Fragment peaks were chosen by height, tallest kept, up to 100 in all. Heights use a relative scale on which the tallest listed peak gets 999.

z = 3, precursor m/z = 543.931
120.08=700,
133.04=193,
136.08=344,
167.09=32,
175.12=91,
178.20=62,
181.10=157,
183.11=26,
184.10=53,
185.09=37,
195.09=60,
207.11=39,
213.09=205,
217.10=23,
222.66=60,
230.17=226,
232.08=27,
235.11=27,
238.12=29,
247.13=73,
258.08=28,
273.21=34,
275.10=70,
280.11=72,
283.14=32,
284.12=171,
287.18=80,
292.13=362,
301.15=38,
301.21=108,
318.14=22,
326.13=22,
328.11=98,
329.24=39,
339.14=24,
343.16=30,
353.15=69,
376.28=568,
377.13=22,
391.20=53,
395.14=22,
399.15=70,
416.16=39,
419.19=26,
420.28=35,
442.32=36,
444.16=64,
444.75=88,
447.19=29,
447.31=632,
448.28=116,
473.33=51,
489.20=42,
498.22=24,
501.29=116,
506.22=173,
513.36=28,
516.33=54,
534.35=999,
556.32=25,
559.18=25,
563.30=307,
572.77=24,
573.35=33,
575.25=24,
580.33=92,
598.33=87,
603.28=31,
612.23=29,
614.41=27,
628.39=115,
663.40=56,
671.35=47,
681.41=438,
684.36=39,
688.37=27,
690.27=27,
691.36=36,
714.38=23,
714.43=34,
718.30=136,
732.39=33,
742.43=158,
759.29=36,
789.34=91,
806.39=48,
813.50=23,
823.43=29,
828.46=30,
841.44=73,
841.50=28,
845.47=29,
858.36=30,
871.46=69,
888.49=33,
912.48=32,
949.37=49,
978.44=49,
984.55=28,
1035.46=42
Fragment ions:
376.28 → y_1
447.31 → y_2
534.35 → y_3
681.41 → y_4
841.44 → y_5
912.48 → y_6
292.13 → b_2
391.20 → b_3
506.22 → b_4
603.28 → b_5
718.30 → b_6
789.34 → b_7
949.37 → b_8
516.33 → y_3-H2O
663.40 → y_4-H2O
823.43 → y_5-H2O
275.10 → b_2-NH3
489.20 → b_4-NH3
185.09 → internal DP-CO
207.11 → internal FS-CO
213.09 → internal DP
217.10 → internal FS-H2O
232.08 → internal AC[+57.0215]
235.11 → internal FS
284.12 → internal PDA
328.11 → internal DPD
343.16 → internal QVD
377.13 → internal C[+57.0215]FS-H2O
395.14 → internal C[+57.0215]FS
399.15 → internal DPDA
444.16 → internal PDAC[+57.0215]
120.08 → imm(F)
133.04 → imm(C(cam))
136.08 → imm(Y)
230.17 → cleaved tag
Leading candidate: YQVDPDAC[+57.0215]FSAK[+229.1629] (almost certain)
Theoretical neutral mass: 1628.7707 Da
Intensity explained: 64%
Backbone bonds with an ion: 10 of 11
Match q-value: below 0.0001
From protein: Non-selective voltage-gated ion channel VDAC1 (Vdac1, Q60932)
Protein positions: 238-249
Protein's organism: Mus musculus
Observed mass: 1628.771 Da
Residues the ladder does not order: Y1-Q2

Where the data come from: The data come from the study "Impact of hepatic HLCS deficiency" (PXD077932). The biological source of the sample is Mus musculus. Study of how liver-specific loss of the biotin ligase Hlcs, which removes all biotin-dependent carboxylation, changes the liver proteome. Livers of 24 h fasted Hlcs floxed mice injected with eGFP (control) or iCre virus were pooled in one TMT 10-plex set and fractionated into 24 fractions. Sample details: run type: fraction series; material: liver; genotype: Hlcs floxed; time: 24 h fasted; tmt mix: eGFP-injected control and iCre-injected Hlcs liver knockout; fraction: 24. The digestion used trypsin. The instrument was Orbitrap Fusion Lumos, and the fragmentation method was HCD.